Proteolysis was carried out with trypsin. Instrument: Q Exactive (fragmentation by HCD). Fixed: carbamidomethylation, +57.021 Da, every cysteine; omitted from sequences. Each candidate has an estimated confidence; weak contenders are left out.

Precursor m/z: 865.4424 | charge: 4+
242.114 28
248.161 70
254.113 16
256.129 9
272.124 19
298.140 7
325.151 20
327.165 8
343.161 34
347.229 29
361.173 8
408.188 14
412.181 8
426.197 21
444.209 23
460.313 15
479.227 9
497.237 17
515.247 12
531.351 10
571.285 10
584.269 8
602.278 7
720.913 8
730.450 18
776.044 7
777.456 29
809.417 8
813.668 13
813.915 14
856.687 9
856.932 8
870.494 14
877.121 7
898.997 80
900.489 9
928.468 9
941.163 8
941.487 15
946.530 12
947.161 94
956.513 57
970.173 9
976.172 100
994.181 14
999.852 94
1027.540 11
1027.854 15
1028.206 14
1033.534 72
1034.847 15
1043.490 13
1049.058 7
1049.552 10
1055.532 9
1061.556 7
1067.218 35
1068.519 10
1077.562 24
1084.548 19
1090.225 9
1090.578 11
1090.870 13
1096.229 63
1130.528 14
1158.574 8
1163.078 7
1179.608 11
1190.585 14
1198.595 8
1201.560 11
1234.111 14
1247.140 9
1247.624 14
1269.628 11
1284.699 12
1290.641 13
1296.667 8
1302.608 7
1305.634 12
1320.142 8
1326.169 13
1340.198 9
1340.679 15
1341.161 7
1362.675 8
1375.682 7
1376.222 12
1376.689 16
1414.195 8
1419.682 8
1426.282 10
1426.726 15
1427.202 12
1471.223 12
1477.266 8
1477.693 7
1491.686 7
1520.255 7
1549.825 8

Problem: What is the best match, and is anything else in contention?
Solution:
1. ATSTTASPLRDGFGGQDGGELRPLQSEGAAALVTK: 99%

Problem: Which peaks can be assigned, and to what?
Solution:
ion	m/z
y(2)	248.161
y(3)	347.229
y(4)	460.313
y(5)	531.351
y(8)	730.450
y(10)	946.530
y(14)^2+	720.913
y(15)^2+	777.456
y(17)^2+	870.494
y(18)^2+	898.997
y(19)^2+	956.513
y(21)^2+	1049.058
y(22)^2+	1077.562
y(24)^2+	1179.608
y(26)^3+	877.121
y(28)^3+	947.161
y(29)^3+	976.172
y(30)^3+	999.852
y(31)^3+	1033.534
y(32)^3+	1067.218
y(33)^3+	1096.229
b(4)	361.173
b(12)	1158.574
b(13)	1305.634
b(14)	1362.675
b(15)	1419.682
b(3)-18	242.114
b(4)-18	343.161
b(5)-18	444.209
b(6)-18	515.247
b(7)-18	602.278
b(12)-17^2+	571.285
int. ASP	256.129
y(21)^2+ iso1	1049.552

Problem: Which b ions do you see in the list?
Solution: b4, b12, b13, b14 and b15.